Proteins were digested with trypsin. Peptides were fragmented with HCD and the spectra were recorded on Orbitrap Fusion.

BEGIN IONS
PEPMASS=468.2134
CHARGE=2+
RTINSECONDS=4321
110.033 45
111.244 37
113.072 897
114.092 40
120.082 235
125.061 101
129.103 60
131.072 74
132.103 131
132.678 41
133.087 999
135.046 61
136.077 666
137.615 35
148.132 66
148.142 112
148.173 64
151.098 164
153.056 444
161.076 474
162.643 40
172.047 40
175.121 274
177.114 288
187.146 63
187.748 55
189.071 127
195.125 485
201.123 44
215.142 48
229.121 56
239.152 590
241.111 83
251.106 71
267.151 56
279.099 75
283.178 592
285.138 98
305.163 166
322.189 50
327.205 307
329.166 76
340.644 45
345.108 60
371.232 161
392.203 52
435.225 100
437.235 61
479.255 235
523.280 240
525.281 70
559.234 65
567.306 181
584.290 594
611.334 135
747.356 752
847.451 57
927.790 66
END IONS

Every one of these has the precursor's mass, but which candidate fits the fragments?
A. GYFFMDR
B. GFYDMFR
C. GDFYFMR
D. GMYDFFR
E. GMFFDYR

Option D. Compare the matched b and y ions: 1 for A, 2 for B, 1 for C, 5 for D and 3 for E.

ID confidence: high, 90%
Ions assigned:
y5 747.356
immonium Y 136.077
y4 584.290
a2 161.076
y1 175.121
immonium F 120.082
y2-NH3 305.163
b2 189.071
y2 322.189